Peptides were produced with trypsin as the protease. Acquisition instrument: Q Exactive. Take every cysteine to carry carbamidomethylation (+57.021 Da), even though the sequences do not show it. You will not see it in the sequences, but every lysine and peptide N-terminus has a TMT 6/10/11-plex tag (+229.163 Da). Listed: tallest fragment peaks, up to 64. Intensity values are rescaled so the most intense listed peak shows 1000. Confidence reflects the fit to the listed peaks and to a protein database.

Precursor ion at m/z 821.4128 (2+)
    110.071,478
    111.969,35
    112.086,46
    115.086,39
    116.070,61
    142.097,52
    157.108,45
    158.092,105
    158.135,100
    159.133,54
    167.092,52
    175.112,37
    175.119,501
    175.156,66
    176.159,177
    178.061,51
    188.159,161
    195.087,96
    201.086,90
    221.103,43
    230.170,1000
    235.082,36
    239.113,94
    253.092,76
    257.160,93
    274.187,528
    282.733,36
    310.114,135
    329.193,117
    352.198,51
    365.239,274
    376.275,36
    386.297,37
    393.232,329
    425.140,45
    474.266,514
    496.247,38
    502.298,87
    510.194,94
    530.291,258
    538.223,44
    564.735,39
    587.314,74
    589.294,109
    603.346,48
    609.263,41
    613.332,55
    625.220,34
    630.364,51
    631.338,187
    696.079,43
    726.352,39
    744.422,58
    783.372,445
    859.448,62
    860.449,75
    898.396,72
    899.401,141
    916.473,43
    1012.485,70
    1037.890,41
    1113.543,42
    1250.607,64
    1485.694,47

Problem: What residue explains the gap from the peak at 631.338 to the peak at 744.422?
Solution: Difference 113.084, in line with leucine or isoleucine (L/I) (residue mass 113.084).

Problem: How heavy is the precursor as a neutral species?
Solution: 1640.811 Da = 2 × (m/z − 1.00728).

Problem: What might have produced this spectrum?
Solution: YHTIN(deam)GHN(deam)AEVR (99%)

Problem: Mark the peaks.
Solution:
y1	175.119
y2	274.187
y4	474.266
y5	589.294
y6	726.352
y7	783.372
y8	898.396
b1	393.232
b2	530.291
b3	631.338
b4	744.422
b5	859.448
b6	916.473
y1-H2O	157.108
y1-NH3	158.092
y2-NH3	257.160
b3-H2O	613.332
a1	365.239
a2	502.298
a3	603.346
int(GH-CO)	167.092
int(GH)	195.087
int(AE)	201.086
int(HT-H2O)	221.103
int(HT)	239.113
int(HN(deam))	253.092
int(N(deam)GH)	310.114
int(HTI)	352.198
int(N(deam)GHN(deam))	425.140
Imm-H	110.071
Imm-R-NH3	112.086
tag ion	230.170